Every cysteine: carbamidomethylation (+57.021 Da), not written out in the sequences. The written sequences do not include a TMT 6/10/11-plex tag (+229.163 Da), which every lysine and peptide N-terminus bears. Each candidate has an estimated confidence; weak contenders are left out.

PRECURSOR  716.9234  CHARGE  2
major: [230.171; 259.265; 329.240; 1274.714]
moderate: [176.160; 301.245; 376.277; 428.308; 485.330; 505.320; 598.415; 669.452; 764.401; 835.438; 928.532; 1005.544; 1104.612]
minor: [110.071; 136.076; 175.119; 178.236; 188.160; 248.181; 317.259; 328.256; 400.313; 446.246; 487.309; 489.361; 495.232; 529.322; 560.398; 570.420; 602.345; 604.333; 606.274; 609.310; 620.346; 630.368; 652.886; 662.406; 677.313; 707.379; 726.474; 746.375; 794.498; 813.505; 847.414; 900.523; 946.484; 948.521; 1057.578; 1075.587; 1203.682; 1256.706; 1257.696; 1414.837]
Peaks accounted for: y1 +K 376.277; y2 +E 505.320; y3 +D 620.346; y4 +S 707.379; y5 +G 764.401; y6 +A 835.438; y7 +I 948.521; y8 +G 1005.544; y9 +V 1104.612; b1 +V 329.240; b2 +V 428.308; b3 +G 485.330; b4 +I 598.415; b5 +A 669.452; b6 +G 726.474; b7 +S 813.505; b8 +D 928.532; b9 +E 1057.578; y2-H2O 487.309; a1 301.245; a2 400.313; a4 570.420; whole tag 230.171
Putative peptide: VVGIAGSDEK - very high
Mods: only the fixed ones
Molecular formula: C57[13C]8H111N13[15N]2O20
Precursor mass error: -1.1 ppm
Explained intensity: 55%
Cleavages seen: 9 of 9
Species: Bacillus subtilis
Measured neutral mass: 1431.832 Da

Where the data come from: Biological source: Bacillus subtilis PY79. Experimental condition: strain: PY79; material: mature spores; extract: high pH reversed-phase peptide fraction; fraction: 3. The protease here was trypsin. What were the spectra measured on? Orbitrap Fusion.